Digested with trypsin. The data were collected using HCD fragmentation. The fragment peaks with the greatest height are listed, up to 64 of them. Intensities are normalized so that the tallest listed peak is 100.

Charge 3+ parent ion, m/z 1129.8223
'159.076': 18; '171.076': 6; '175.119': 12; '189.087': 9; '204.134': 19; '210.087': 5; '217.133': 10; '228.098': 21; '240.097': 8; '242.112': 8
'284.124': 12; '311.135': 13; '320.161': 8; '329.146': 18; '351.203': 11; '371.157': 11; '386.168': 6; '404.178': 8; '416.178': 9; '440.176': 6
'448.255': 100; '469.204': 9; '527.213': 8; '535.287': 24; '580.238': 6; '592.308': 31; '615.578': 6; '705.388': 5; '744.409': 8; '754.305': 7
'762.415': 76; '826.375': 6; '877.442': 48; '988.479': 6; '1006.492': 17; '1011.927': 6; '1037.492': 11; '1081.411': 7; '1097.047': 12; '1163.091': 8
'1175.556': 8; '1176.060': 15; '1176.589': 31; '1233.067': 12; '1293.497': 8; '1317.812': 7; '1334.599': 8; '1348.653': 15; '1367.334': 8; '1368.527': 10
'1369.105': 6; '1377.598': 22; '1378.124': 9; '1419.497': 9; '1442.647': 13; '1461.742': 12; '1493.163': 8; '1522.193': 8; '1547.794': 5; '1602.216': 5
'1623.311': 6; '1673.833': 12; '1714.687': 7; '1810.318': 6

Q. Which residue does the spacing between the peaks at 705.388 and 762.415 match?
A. gap=57.027; residue=glycine (G); residue mass=57.021

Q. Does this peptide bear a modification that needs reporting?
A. Yes, namely deamidation on N25.

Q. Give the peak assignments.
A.
| m/z | ion |
|---|---|
| 204.134 | y2 +GK |
| 351.203 | y3 +F |
| 448.255 | y4 +P |
| 535.287 | y5 +S |
| 592.308 | y6 +G |
| 705.388 | y7 +L |
| 762.415 | y8 +G |
| 877.442 | y9 +N(deam) |
| 1006.492 | y10 +E |
| 1176.589 | y12 +GL |
| 1348.653 | y14 +GD |
| 1037.492 | y20++ |
| 1175.556 | y22++ +FE |
| 1233.067 | y23++ +D |
| 1377.598 | y26++ +SSD |
| 159.076 | b2 +AS |
| 404.178 | b5 +STG |
| 1714.687 | b16 |
| 744.409 | y8-H2O |
| 988.479 | y10-H2O |
| 1369.105 | y26-NH3++ |
| 228.098 | b3-H2O |
| 329.146 | b4-H2O |
| 386.168 | b5-H2O |
| 171.076 | ST-H2O internal |
| 189.087 | ST internal |
| 242.112 | GSP internal |
| 1176.060 | y22++ 13C |

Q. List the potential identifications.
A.
1. ASSTGTESSDDFEERDPDLGDGLEN(deam)GLGSPFGK | 0.99